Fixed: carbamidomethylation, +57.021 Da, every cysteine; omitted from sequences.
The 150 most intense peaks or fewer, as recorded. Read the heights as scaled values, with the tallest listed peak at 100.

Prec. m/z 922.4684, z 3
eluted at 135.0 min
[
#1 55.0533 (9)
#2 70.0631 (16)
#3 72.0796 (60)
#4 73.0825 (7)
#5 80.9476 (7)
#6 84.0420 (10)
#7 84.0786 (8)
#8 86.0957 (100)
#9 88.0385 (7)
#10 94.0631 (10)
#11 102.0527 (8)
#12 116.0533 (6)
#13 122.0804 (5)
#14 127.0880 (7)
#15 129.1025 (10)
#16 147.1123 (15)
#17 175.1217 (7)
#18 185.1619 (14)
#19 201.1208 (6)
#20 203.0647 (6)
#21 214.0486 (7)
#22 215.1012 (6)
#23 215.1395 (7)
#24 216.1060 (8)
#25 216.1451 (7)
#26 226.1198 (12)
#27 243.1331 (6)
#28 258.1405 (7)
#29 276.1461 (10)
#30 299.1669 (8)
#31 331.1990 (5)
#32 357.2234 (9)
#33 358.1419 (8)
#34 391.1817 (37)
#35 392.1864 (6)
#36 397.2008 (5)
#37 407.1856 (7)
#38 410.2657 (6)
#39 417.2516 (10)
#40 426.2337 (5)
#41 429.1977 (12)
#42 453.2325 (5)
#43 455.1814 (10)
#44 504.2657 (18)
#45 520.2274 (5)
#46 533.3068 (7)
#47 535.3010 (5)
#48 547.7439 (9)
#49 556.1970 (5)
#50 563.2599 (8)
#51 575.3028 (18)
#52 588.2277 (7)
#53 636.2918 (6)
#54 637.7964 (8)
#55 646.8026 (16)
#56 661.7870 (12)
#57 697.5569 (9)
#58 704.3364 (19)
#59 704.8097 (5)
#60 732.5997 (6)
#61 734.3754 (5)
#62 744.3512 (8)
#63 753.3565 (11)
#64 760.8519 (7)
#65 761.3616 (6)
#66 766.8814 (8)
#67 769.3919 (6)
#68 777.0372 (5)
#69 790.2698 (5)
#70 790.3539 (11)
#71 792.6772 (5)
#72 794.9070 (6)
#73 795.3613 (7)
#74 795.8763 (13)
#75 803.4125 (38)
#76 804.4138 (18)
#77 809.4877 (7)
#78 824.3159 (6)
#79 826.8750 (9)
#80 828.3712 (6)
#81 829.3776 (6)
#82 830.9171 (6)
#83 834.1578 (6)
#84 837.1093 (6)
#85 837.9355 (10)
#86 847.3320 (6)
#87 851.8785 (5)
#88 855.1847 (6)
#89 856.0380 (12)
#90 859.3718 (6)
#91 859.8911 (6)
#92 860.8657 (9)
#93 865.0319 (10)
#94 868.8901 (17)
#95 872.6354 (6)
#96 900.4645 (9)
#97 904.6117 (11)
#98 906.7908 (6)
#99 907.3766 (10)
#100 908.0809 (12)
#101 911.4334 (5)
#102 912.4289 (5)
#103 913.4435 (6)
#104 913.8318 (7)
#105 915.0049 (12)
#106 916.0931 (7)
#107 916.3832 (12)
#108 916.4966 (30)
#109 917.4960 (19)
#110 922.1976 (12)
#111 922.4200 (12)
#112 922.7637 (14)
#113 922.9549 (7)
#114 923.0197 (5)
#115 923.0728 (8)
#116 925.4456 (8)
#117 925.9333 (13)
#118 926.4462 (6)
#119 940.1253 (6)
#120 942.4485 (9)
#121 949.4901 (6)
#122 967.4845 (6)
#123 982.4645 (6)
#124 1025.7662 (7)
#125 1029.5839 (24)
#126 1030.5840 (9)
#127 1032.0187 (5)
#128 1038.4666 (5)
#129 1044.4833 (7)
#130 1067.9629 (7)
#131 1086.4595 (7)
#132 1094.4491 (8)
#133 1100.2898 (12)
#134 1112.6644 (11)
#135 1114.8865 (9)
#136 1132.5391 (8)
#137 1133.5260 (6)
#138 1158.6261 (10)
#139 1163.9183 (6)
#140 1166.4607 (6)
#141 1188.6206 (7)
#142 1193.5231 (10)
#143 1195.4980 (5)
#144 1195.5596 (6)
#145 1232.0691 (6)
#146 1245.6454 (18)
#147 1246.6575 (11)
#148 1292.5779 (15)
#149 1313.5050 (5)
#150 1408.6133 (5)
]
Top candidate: KTGGYEDDLDVVDISELIVEALDEK
How sure: almost certain, 99%
Calculated mass: 2764.3542 Da
Share of listed intensity explained: 43%
Protein: 4Fe-4S dicluster domain-containing protein (hdrD, I3R150)
Position in protein: 666-690
Organism: Haloferax mediterranei
Residues whose order the peaks leave open: K1-E6, D7-D10, D13-I14, D23-E24
Identified fragments: imm. V 72.0796, imm. V iso1 73.0825, imm. L/I 86.0957, imm. D 88.0385, y1-18 129.1025, y1 147.1123, int(IS) 201.1208, int(DV) 215.1012, int(EL-28) 215.1395, int(EL) 243.1331, y2-18 258.1405, y3 391.1817, y3 iso1 392.1864, int(DVVD) 429.1977, y4 504.2657, b10^2 547.7439, y5 575.3028, b6 636.2918, b12-18^2 637.7964, b12^2 646.8026, y6 704.3364, b14^2 760.8519, b15-18^2 795.3613, b15-17^2 795.8763, y7 803.4125, y7 iso1 804.4138, b16-18^2 859.8911, b16^2 868.8901, y8 916.4966, y8 iso1 917.4960, b17^2 925.4456, y9 1029.5839, y9 iso1 1030.5840, b10 1094.4491, y10 1158.6261, b11 1193.5231, y11 1245.6454, y11 iso1 1246.6575, b12 1292.5779

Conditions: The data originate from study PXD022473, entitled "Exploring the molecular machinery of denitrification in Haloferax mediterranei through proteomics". The sample was sourced from Haloferax mediterranei ATCC 33500. Sample details: strain: R-4 (ATCC 33500); material: membrane fraction (detergent micelles); genotype: wild type; treatment: anaerobic with 50 mM nitrate (denitrifying); time: 6 days anaerobic incubation; medium: 20% salt water with 0.5% yeast extract; extract: Triton X-100 solubilised membrane proteins; method: reversed-phase peptide LC, positive ESI QTOF, Auto MS/MS. Enzyme: trypsin. MS/MS fragmentation: CID.